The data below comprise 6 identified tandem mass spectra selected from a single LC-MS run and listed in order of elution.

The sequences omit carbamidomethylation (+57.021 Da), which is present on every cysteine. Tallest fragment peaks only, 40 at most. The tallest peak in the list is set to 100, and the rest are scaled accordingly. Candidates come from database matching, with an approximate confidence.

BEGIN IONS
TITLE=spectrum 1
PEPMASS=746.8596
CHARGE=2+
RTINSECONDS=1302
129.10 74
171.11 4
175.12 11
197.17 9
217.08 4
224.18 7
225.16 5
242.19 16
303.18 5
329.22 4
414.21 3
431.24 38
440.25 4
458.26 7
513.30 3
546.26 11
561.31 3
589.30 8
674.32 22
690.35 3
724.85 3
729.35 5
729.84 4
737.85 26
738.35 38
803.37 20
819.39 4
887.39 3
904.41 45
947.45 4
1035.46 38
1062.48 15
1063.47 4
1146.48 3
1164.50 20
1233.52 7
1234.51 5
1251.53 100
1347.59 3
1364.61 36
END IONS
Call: KLSEMTEQDQQR - high
Mass error: +3.9 ppm
Precursor neutral mass: 1491.705 Da
Peak assignments: {"1251.53": "y10", "904.41": "y7", "431.24": "y3", "738.35": "precursor-NH3++", "1035.46": "y8", "1364.61": "y11", "737.85": "precursor-H2O++", "674.32": "y5", "803.37": "y6", "1164.50": "y9", "242.19": "b2", "1062.48": "b9", "546.26": "y4", "175.12": "y1", "589.30": "b5", "458.26": "b4", "1233.52": "y10-H2O", "224.18": "b2-H2O", "1234.51": "y10-NH3", "225.16": "b2-NH3", "303.18": "y2", "329.22": "b3", "819.39": "b7", "217.08": "int. SE", "947.45": "b8", "440.25": "b4-H2O", "414.21": "y3-NH3", "561.31": "a5", "887.39": "y7-NH3", "1347.59": "y11-NH3", "1146.48": "y9-H2O", "690.35": "b6"}

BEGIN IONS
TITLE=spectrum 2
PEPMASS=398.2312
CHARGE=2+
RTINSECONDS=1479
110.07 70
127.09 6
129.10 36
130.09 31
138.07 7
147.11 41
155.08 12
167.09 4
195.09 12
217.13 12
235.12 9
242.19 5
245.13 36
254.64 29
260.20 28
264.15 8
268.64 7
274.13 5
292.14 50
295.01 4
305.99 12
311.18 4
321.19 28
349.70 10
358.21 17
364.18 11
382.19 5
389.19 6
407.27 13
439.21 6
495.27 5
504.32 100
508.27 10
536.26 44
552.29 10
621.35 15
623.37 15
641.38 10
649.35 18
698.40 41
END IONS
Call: PGHPFIK - high
Mass error: +4.9 ppm
Precursor neutral mass: 794.448 Da
Peak assignments: {"504.32": "y4", "110.07": "imm H", "292.14": "b3", "536.26": "b5", "698.40": "y6", "147.11": "y1", "245.13": "int. PF", "129.10": "y1-H2O", "130.09": "y1-NH3", "321.19": "y5++", "260.20": "y2", "649.35": "b6", "358.21": "int. PFI", "621.35": "a6", "407.27": "y3", "155.08": "b2", "217.13": "int. PF-CO", "195.09": "int. GH", "641.38": "y5", "508.27": "a5", "349.70": "y6++", "235.12": "int. HP", "264.15": "a3", "268.64": "b5++", "127.09": "a2", "389.19": "b4", "439.21": "int. GHPF", "495.27": "int. HPFI", "382.19": "int. HPF", "274.13": "b3-H2O", "242.19": "y2-H2O", "167.09": "int. GH-CO"}

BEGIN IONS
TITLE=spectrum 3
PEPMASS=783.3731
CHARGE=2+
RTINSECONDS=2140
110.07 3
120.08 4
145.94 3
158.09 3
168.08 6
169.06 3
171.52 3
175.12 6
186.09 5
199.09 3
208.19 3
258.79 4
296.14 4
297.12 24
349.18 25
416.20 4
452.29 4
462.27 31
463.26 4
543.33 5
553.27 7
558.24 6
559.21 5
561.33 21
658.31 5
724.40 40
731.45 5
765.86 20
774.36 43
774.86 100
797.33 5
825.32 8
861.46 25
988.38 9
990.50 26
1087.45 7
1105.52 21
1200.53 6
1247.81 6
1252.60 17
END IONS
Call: QGQFDEHYVLSSR - high
Mass error: +3.0 ppm
Precursor neutral mass: 1564.732 Da
Peak assignments: {"774.86": "precursor-NH3++", "774.36": "precursor-H2O++", "724.40": "y6", "462.27": "y4", "990.50": "y8", "861.46": "y7", "349.18": "y3", "297.12": "b3-NH3", "561.33": "y5", "1105.52": "y9", "1252.60": "y10", "988.38": "b8-NH3", "825.32": "b7-NH3", "1087.45": "b9-NH3", "553.27": "y9++", "168.08": "b2-H2O", "175.12": "y1", "1200.53": "b10-NH3", "186.09": "b2", "559.21": "b5-NH3", "120.08": "imm F", "296.14": "b3-H2O", "110.07": "imm H", "169.06": "b2-NH3", "158.09": "a2"}

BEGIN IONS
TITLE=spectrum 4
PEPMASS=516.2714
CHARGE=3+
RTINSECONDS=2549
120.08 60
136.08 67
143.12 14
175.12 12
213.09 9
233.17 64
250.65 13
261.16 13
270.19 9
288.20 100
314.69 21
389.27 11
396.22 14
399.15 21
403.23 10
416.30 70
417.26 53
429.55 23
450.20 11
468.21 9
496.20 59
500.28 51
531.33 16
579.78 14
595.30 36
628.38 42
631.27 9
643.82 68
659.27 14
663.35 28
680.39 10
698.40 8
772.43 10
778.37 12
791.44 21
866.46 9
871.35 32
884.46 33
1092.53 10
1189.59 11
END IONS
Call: RLFPPSADYPDLR - high
Mass error: -1.0 ppm
Precursor neutral mass: 1545.792 Da
Peak assignments: {"288.20": "y2", "136.08": "imm Y", "233.17": "int. LF-CO", "120.08": "imm F", "417.26": "b3", "500.28": "y4", "884.46": "b8", "663.35": "y5", "250.65": "y4++", "261.16": "int. LF", "175.12": "y1", "778.37": "y6", "389.27": "a3", "680.39": "b6-H2O", "403.23": "y3", "270.19": "b2", "631.27": "int. PPSADY", "468.21": "int. PPSAD", "213.09": "int. PD", "866.46": "b8-H2O", "698.40": "b6"}

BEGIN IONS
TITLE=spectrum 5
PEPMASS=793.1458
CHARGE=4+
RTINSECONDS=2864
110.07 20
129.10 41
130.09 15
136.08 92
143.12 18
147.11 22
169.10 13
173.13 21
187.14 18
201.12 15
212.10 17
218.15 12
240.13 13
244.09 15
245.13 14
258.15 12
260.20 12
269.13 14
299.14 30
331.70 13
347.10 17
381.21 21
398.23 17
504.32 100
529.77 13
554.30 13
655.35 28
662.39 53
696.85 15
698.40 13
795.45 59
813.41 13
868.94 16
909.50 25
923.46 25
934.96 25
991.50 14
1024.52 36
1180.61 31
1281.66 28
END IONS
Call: RNKVTPNGYTLDQCIQTGVDNPGHPFIK - fairly high
Mass error: -7.4 ppm
Precursor neutral mass: 3168.554 Da
Peak assignments: {"504.32": "y4", "136.08": "imm Y", "795.45": "y7", "129.10": "y1-H2O", "1024.52": "y9", "1180.61": "y11", "1281.66": "y12", "909.50": "y8", "147.11": "y1", "173.13": "int. VT-CO", "110.07": "imm H", "212.10": "int. PN", "398.23": "y7++", "244.09": "int. DQ", "696.85": "y13-NH3++", "201.12": "int. VT", "130.09": "y1-NH3", "269.13": "int. PNG", "245.13": "int. PF", "698.40": "y6", "240.13": "int. TGV-H2O", "258.15": "int. TGV", "260.20": "y2"}

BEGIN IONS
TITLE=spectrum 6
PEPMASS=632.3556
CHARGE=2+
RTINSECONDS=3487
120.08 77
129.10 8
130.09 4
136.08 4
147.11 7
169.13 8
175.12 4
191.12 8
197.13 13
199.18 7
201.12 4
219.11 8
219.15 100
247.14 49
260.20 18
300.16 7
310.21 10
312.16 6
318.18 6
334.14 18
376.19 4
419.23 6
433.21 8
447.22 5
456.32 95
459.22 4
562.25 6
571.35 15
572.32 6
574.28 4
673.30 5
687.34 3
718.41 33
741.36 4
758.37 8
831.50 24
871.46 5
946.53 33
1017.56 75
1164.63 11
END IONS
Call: VFADLFDPVIK - high
Mass error: +4.4 ppm
Precursor neutral mass: 1262.697 Da
Peak assignments: {"219.15": "a2", "456.32": "y4", "120.08": "imm F", "1017.56": "y9", "247.14": "b2", "946.53": "y8", "718.41": "y6", "831.50": "y7", "334.14": "int. FAD", "260.20": "y2", "571.35": "y5", "197.13": "int. PV", "1164.63": "y10", "310.21": "int. PVI", "169.13": "int. PV-CO", "129.10": "y1-H2O", "433.21": "b4", "191.12": "int. FA-CO", "219.11": "int. FA", "147.11": "y1", "300.16": "int. ADL", "312.16": "int. DPV", "318.18": "b3", "459.22": "int. FDPV", "130.09": "y1-NH3", "376.19": "int. DLF"}

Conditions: Sample: Homo sapiens. For these spectra the fragmentation method was HCD.